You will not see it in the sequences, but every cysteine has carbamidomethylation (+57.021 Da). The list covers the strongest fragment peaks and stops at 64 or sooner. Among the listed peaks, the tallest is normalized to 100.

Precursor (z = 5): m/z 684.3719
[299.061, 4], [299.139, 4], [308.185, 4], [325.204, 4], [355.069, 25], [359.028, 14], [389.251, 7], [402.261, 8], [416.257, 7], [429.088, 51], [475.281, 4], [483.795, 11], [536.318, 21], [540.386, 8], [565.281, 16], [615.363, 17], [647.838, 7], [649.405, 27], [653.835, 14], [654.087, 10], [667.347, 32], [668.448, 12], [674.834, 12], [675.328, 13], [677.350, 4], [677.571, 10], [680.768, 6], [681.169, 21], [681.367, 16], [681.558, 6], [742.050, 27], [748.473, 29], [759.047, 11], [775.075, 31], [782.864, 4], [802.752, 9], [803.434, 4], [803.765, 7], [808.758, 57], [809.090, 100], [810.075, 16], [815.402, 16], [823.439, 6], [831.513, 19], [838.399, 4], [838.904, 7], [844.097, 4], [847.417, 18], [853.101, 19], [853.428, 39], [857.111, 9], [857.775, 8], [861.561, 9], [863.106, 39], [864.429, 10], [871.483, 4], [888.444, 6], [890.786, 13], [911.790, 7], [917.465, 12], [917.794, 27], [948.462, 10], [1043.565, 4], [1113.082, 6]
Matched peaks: 389.251 = y3 +NKK | 536.318 = y4 +F | 649.405 = y5 +I | 325.204 = y5^2+ | 748.473 = y6 +V | 861.561 = y7 +L | 871.483 = y14^2+ | 742.050 = y18^3+ | 775.075 = y19^3+ +V | 808.758 = y20^3+ +T | 863.106 = y21^3+ +Y | 917.465 = y22^3+ +Y | 540.386 = b5 | 668.448 = b6 +Q | 831.513 = b7 +Y | 416.257 = b7^2+ | 815.402 = b20^3+ | 853.101 = b21^3+ +L | 890.786 = b22^3+ +L | 680.768 = p-H2O^5+ | 809.090 = y20^3+ isotope | 853.428 = b21^3+ isotope | 917.794 = y22^3+ isotope
Top candidate: KKVLAQYYTVTDEHHRSEEELLVIFNKK
Match confidence: good
Modifications: none
Calculated mass: 3416.8092 Da
Matched intensity: 54%
Protein: Cell growth-regulating nucleolar protein (LYAR, Q9NX58)
Residues: 334-361
Observed mass: 3416.823 Da
Residues the ladder does not order: K1-A5, T11-H14, H15-E20, N26-K28

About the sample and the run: Species of origin: Homo sapiens. Recorded for this sample: strain: HEK293T; material: cells. Proteins were proteolysed with trypsin. Acquired with HCD fragmentation.